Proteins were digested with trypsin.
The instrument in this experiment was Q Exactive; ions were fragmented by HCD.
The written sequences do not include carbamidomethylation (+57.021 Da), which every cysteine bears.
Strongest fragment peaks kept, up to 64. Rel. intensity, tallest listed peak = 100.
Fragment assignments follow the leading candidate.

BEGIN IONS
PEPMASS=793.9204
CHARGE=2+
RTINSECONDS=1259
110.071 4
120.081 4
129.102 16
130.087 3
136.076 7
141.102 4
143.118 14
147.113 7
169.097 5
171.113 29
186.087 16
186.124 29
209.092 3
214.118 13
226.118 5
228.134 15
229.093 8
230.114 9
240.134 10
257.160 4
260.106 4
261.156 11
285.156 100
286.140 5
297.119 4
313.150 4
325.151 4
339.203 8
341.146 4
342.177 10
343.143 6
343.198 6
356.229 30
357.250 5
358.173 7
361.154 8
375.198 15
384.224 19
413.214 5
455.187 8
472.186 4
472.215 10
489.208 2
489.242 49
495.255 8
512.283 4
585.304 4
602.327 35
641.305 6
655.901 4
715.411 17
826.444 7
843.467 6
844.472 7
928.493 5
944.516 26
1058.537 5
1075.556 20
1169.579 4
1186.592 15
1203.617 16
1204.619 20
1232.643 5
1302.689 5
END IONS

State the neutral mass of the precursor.
A neutral mass of 1585.826 Da follows from (m/z − 1.00728) × 2.

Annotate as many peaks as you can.
b3 (285.16), y4 (489.24), y5 (602.33), a4 (356.23), b2 (171.11), internal NV-CO (186.12), y8 (944.52), y9 (1075.56), y10 13C (1204.62), b4 (384.22), y6 (715.41), y10 (1203.62), internal AN (186.09), y1-H2O (129.10), y10-NH3 (1186.59), y3 (375.20), internal VQ (228.13), a2 (143.12), internal NV (214.12), y2 (261.16), internal NVQ (342.18), y4-NH3 (472.22), internal TQ (230.11), internal QMT (361.15), internal NN (229.09), b5-NH3 (495.26), y1 (147.11), y7-NH3 (826.44), y3-NH3 (358.17), internal TQI (343.20), y7 (843.47), internal QMT-H2O (343.14), y9-NH3 (1058.54), internal ANVQ (413.21), y11 (1302.69), b5 (512.28), a3 (257.16), y5-NH3 (585.30), internal QM (260.11), y1-NH3 (130.09)

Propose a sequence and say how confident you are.
VANVQMTQIINNNK
Confidence: confident, 99%
Runners-up: none

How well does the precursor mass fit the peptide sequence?
A theoretical m/z of 793.9196 puts the error at +1.0 ppm.